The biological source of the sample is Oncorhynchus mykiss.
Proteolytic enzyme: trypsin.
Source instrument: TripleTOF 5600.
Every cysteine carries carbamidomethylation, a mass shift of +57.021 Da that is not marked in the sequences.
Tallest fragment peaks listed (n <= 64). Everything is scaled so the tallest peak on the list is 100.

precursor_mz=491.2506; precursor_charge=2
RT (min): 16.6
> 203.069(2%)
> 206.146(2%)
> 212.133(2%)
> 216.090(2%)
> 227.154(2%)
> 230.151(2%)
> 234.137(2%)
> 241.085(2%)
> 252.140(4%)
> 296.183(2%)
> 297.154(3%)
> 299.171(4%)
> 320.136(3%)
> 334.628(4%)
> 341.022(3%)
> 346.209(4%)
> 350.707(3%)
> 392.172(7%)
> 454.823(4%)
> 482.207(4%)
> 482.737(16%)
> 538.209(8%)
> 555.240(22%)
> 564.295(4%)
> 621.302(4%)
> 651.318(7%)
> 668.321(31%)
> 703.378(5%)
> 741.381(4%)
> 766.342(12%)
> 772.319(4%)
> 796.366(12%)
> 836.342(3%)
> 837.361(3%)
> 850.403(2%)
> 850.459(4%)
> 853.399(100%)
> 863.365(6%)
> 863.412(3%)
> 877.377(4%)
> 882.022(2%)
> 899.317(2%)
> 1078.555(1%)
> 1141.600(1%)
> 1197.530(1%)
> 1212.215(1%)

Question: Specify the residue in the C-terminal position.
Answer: Arginine [R].

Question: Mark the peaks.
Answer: 392.172 -> y3, 555.240 -> y4, 668.321 -> y5, 853.399 -> y7, 538.209 -> y4-NH3, 297.154 -> b3-NH3, 482.737 -> precursor-NH3++, 299.171 -> internal-GQL

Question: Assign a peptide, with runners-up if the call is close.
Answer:
1) KGQLYCGR, probability 99%

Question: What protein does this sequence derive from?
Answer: Testin (A0A8K9UZG5), residues 585 to 592; number of other genes with the same peptide: 3.

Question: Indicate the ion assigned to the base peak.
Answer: The m/z 853.399 peak is y7, meaning the last 7 residues (GQLYCGR), charge 1+.

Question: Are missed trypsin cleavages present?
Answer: 1 altogether: after K1.

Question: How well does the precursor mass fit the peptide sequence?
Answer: The error is +0.5 ppm relative to the theoretical m/z of 491.2504.